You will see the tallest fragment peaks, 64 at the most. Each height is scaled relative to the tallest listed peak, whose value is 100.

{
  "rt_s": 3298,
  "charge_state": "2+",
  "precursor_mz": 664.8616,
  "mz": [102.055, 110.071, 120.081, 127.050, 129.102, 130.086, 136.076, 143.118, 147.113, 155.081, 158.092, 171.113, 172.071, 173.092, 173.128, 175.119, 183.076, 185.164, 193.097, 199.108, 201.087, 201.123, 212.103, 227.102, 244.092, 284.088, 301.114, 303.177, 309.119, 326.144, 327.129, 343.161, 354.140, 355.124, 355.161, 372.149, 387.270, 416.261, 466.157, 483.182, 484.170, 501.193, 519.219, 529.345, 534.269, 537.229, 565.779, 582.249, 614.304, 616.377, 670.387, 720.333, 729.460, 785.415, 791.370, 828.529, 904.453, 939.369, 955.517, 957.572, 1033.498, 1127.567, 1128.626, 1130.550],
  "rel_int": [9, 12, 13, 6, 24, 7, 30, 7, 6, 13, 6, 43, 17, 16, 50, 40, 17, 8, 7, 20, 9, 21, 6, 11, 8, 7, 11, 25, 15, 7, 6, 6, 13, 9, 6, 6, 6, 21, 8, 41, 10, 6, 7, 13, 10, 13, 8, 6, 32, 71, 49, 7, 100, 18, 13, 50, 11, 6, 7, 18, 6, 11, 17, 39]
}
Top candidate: EAGNEVISIIGAR, almost certain
Modifications: none
Molecular formula: C56H97N17O20
Calculated monoisotopic mass: 1327.7096 Da
Explained intensity: 59%
Backbone bonds with an ion: 9 of 12
Order not shown by the fragments: E1-A2, G3-N4, G11-A12
Fragment matches:
102.055,a1
143.118,int IG-CO
158.092,y1-NH3
171.113,int IG
172.071,int GN
173.092,a2
173.128,int IS-CO
175.119,y1
183.076,b2-H2O
201.087,b2
201.123,int IS
244.092,int NE
301.114,int GNE
303.177,y3
343.161,int NEV
354.140,b4-H2O
355.124,b4-NH3
372.149,b4
416.261,y4
483.182,b5-H2O
484.170,b5-NH3
501.193,b5
529.345,y5
582.249,b6-H2O
616.377,y6
729.460,y7
828.529,y8
957.572,y9
1128.626,y11

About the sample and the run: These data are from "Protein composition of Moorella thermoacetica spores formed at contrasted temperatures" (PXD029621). Organism(s): Moorella thermoacetica ATCC 39073. Sample conditions: strain: ATCC 39073; material: spores; treatment: sporulation at 55 °C; medium: meat liver agar; extract: total spore protein extract. Enzyme: trypsin. Spectra from Exactive Plus, fragmentation method HCD.